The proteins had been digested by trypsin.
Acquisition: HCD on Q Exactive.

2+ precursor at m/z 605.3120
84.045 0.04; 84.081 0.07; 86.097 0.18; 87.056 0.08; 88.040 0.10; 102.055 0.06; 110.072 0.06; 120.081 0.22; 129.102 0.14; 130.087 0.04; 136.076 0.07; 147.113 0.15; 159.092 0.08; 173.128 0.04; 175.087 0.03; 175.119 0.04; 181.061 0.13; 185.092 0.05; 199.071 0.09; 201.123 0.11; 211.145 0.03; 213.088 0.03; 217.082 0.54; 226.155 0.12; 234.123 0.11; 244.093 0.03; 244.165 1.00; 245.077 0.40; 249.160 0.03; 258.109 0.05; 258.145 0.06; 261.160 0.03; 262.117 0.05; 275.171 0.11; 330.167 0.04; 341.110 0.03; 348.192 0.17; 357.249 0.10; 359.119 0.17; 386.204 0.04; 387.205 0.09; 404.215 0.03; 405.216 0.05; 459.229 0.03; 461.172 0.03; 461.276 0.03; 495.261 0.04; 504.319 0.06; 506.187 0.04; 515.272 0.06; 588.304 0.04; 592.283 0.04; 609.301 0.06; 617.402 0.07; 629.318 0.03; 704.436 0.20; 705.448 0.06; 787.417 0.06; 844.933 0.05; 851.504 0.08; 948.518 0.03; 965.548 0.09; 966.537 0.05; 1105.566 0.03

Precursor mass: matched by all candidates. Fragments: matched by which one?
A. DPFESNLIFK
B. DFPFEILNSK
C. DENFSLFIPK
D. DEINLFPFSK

Option C: DENFSLFIPK.

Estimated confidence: near certain
Assignments:
  244.17 y2
  217.08 a2
  245.08 b2
  120.08 F immonium
  704.44 y6
  86.10 L/I immonium
  359.12 b3
  348.19 int(FSL)
  147.11 y1
  129.10 y1-H2O
  226.16 y2-H2O
  234.12 int(NF-CO)
  201.12 int(SL)
  357.25 y3
  88.04 a1
  965.55 y8
  87.06 N immonium
  851.50 y7
  617.40 y5
  84.08 K-NH3 immonium
  504.32 y4
  102.06 E immonium
  262.12 int(NF)
  173.13 int(SL-CO)
  84.05 E-H2O immonium
  506.19 b4
  130.09 y1-NH3
  495.26 int(FSLF)
  261.16 int(LF)
  341.11 b3-H2O
  211.15 int(IP)
  461.28 int(SLFI)
  244.09 int(EN)
  948.52 y8-NH3